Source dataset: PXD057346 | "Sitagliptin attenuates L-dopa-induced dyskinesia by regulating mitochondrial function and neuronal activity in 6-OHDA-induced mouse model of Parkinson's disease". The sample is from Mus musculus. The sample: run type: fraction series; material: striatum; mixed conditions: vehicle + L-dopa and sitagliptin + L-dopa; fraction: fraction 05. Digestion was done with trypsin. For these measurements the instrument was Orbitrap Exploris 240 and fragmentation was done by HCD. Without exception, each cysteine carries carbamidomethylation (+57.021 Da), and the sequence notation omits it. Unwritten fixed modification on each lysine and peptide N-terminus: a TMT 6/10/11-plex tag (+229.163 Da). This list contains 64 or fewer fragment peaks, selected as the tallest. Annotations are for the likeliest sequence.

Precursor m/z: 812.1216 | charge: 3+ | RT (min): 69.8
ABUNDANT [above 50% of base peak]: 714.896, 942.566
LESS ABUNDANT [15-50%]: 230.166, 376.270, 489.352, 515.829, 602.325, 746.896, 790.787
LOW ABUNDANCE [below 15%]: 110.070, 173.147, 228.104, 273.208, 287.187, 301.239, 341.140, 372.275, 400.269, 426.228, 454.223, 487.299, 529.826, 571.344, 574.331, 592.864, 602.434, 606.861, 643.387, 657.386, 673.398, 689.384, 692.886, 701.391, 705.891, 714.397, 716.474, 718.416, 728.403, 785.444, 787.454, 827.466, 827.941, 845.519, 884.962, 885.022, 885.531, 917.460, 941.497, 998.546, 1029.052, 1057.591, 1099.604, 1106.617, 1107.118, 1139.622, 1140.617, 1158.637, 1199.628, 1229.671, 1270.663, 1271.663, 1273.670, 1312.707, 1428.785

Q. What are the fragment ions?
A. {"376.270": "y1 +K", "489.352": "y2 +I", "602.434": "y3 +I", "716.474": "y4 +N", "845.519": "y5 +E", "942.566": "y6 +P", "1057.591": "y7 +D", "1158.637": "y8 +T", "1229.671": "y9 +A", "287.187": "b1 +G", "400.269": "b2 +L", "487.299": "b3 +S", "602.325": "b4 +D", "701.391": "b5 +V", "529.826": "b6++ +K", "689.384": "b9++ +M(+15.99)AT", "746.896": "b10++ +D", "1140.617": "y8-H2O", "1312.707": "y10-CH4SO", "1428.785": "b10-CH4SO", "372.275": "a2", "574.331": "a4", "673.398": "a5", "790.787": "prec-CH4SO+++", "341.140": "internal PEN", "454.223": "internal PENI", "230.166": "whole tag"}

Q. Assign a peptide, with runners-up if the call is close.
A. GLSDVKM(+15.99)ATDPENIIK (confidence 99%)

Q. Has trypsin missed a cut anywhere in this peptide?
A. The chain stayed uncut after K6, which makes 1.

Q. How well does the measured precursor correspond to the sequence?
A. Since the calculated m/z is 812.1325, the error works out to -13.5 ppm.